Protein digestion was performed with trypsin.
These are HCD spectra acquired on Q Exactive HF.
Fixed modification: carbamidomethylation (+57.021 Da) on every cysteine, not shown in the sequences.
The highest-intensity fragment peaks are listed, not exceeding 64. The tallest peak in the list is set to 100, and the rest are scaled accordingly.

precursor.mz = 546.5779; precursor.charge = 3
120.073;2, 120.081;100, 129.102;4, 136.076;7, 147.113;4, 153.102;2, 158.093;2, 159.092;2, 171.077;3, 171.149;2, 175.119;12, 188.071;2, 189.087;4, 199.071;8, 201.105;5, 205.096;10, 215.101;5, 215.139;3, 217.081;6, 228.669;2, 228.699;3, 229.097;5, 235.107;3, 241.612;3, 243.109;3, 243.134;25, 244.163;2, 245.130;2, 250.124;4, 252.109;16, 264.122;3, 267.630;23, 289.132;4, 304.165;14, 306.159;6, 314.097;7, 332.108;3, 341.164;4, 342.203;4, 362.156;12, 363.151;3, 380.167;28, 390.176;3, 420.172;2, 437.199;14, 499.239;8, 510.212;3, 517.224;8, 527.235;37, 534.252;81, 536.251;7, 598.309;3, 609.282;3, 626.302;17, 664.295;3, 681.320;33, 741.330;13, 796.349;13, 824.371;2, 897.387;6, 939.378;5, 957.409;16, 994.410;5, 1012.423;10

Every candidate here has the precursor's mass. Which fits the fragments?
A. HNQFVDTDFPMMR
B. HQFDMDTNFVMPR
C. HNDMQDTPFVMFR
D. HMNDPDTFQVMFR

A, namely HNQFVDTDFPMMR.

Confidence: near certain
Fragment ions:
immonium F	120.081
y1-NH3	158.093
y1	175.119
DT-CO internal	189.087
DT-H2O internal	199.071
VD internal	215.101
DT internal	217.081
NQ internal	243.109
FP internal	245.130
b2	252.109
b4^2+	264.122
y4^2+	267.630
y2-NH3	289.132
y2	306.159
DTD-H2O internal	314.097
DTD internal	332.108
y5^2+	341.164
b3-H2O	362.156
b3	380.167
NQF internal	390.176
y3-NH3	420.172
y3	437.199
a4	499.239
b4-NH3	510.212
y4-NH3	517.224
b4	527.235
y4	534.252
a5	598.309
b5-NH3	609.282
b5	626.302
y5-NH3	664.295
y5	681.320
b6	741.330
y6	796.349
b7-H2O	824.371
y7	897.387
b8	957.409
y8-H2O	994.410
y8	1012.423